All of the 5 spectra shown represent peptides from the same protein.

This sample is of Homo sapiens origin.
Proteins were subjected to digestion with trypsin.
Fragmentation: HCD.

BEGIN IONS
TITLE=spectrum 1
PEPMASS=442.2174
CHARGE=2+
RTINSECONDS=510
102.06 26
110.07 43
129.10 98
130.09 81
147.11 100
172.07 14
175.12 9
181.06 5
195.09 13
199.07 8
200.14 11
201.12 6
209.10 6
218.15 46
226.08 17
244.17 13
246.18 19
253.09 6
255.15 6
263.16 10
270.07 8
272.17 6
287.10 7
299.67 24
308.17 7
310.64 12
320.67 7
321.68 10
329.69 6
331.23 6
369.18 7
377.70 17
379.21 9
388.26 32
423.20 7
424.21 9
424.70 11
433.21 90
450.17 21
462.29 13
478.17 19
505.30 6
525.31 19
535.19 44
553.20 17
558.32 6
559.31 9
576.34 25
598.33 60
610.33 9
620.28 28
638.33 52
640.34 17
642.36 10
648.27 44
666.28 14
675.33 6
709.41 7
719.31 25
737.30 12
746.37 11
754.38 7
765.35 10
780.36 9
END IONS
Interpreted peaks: 147.11 [y1], 129.10 [y1-H2O], 433.21 [precursor-H2O 2+], 130.09 [y1-NH3], 218.15 [y2], 648.27 [b6-H2O], 535.19 [b5-H2O], 110.07 [immonium H], 388.26 [y4], 102.06 [a1], 719.31 [b7-H2O], 478.17 [b4-H2O], 525.31 [y5], 226.08 [b2-H2O], 640.34 [y6], 377.70 [y7 2+], 553.20 [b5], 666.28 [b6], 195.09 [internal HG], 200.14 [y2-H2O], 263.16 [y5 2+], 379.21 [internal HGIA], 754.38 [y7], 308.17 [internal HGI], 369.18 [y7-NH3 2+], 320.67 [y6 2+], 423.20 [internal DHGI], 253.09 [internal DH], 201.12 [y2-NH3], 331.23 [y3]
Candidate: ENDHGIAK - very high

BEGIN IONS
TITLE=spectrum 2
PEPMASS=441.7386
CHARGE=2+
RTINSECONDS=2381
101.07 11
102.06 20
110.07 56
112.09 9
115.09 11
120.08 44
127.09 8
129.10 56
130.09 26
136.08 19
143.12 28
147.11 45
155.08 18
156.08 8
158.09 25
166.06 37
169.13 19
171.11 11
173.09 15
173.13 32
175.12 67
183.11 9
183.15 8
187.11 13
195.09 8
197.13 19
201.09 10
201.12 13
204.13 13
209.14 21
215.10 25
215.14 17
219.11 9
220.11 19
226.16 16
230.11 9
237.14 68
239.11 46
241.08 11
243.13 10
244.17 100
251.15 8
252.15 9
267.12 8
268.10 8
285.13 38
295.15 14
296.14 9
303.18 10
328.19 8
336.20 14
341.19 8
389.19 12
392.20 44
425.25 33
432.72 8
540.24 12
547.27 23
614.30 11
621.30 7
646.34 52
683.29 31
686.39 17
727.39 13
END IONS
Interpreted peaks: 244.17 [y2], 237.14 [b2], 110.07 [immonium H], 129.10 [y1-H2O], 646.34 [y6], 147.11 [y1], 392.20 [y7 2+], 130.09 [y1-NH3], 547.27 [y5], 209.14 [a2], 102.06 [immonium E], 226.16 [y2-H2O], 336.20 [b3], 621.30 [b6-H2O]
Candidate: VHVSSEPK - very high

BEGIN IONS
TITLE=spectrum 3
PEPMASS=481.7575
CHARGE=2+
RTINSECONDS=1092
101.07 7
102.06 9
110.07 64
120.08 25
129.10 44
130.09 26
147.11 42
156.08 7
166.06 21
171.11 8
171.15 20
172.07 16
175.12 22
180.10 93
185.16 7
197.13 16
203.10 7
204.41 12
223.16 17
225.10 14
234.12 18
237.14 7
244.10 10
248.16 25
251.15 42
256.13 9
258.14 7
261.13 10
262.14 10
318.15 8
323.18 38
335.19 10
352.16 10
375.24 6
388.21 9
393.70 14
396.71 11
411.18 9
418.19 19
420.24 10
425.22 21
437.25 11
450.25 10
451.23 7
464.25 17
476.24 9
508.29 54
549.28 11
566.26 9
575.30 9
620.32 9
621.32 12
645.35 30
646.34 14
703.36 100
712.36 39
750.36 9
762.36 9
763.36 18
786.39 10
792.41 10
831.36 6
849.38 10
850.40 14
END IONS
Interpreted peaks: 110.07 [immonium H], 129.10 [y1-H2O], 147.11 [y1], 251.15 [b2], 712.36 [y6], 130.09 [y1-NH3], 425.22 [y7 2+], 223.16 [a2], 352.16 [internal HVD], 262.14 [y2], 476.24 [y4], 575.30 [y5], 388.21 [b3], 451.23 [internal HVDV]
Candidate: LHHVDVDK - very high

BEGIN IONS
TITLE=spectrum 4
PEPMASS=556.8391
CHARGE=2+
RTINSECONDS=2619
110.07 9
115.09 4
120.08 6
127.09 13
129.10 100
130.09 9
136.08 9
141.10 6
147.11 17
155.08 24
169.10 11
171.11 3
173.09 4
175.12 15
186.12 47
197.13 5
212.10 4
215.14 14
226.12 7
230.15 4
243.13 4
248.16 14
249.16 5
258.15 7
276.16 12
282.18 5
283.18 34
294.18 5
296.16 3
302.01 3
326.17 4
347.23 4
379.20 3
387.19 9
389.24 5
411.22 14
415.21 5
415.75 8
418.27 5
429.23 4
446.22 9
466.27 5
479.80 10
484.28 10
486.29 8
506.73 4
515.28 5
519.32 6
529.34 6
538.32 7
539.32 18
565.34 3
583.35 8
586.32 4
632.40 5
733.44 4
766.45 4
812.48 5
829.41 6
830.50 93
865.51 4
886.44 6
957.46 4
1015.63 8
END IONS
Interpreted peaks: 129.10 [y1-H2O], 830.50 [y8], 283.18 [b3], 155.08 [b2], 147.11 [y1], 248.16 [y2], 127.09 [a2], 479.80 [y9 2+], 484.28 [internal PTITA], 130.09 [y1-NH3], 583.35 [internal PTITAV], 415.75 [y8 2+], 1015.63 [y10], 519.32 [y5], 812.48 [y8-H2O], 418.27 [y4], 632.40 [y6], 865.51 [b9], 347.23 [y3], 230.15 [y2-H2O], 733.44 [y7], 766.45 [b8]
Candidate: PGKPTITAVTK - very high

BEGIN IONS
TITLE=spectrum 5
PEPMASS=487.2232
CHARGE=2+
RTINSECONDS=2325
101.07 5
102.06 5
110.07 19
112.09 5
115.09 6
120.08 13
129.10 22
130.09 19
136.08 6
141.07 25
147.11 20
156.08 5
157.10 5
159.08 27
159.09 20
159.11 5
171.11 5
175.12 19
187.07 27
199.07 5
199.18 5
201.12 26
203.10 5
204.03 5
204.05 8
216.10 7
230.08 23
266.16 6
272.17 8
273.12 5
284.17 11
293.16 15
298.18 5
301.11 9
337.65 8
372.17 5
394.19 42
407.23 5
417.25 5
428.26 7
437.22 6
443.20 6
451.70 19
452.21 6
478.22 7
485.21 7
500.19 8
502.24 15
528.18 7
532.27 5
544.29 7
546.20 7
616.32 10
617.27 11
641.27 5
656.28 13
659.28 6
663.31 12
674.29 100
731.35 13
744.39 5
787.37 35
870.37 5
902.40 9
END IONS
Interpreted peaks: 674.29 [y5], 394.19 [y6 2+], 787.37 [y6], 187.07 [b2], 159.08 [a2], 129.10 [y1-H2O], 147.11 [y1], 159.09 [immonium W], 130.09 [y1-NH3], 451.70 [y7 2+], 110.07 [immonium H], 502.24 [y3], 656.28 [y5-H2O], 284.17 [y2], 617.27 [y4], 902.40 [y7], 337.65 [y5 2+], 478.22 [precursor-H2O 2+], 485.21 [y3-NH3], 528.18 [internal GDW(diox)H], 266.16 [y2-H2O], 171.11 [internal LG]
Candidate: ADLGDW(diox)HK - high

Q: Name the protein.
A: Titin (TTN, Q8WZ42).